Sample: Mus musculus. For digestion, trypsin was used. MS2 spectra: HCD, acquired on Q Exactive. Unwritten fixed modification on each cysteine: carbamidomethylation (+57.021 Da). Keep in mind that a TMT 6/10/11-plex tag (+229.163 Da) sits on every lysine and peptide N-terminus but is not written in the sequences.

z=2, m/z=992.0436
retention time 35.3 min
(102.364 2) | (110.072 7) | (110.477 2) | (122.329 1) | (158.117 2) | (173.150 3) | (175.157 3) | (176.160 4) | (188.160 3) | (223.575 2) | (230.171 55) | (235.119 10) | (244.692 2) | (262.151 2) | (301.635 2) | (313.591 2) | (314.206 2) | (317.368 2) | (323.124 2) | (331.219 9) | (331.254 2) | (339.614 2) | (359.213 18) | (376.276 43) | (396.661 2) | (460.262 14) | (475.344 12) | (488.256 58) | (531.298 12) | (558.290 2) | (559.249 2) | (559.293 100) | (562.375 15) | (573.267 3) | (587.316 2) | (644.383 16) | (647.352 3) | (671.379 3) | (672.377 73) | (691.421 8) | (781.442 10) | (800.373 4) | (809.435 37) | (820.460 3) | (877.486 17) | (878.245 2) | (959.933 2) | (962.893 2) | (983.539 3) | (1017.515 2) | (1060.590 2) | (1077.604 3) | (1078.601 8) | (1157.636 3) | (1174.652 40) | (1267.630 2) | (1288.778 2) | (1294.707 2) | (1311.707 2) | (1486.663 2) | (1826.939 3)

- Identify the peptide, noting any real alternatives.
  EEAIHPSLGEESVK - very high

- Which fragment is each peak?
  110.07: imm. H, 230.17: cleaved tag, 235.12: int. HP, 331.22: a1, 359.21: b1, 376.28: y1, 460.26: a2, 475.34: y2, 488.26: b2, 531.30: a3, 559.29: b3, 562.38: y3, 644.38: a4, 647.35: y10-H2O++, 672.38: b4, 691.42: y4, 781.44: a5, 809.44: b5, 820.46: y5, 877.49: y6, 983.54: p-NH3++, 1077.60: y8, 1157.64: y9-NH3, 1174.65: y9, 1311.71: y10

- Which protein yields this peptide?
  Nestin (Nes, Q6P5H2), residues 1374 to 1387.

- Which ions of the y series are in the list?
  y1, y2, y3, y4, y5, y6, y8, y9 and y10.

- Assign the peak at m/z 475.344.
  The peak at m/z 475.344 is assigned to y2, which represents the last 2 residues (VK), charge 1+.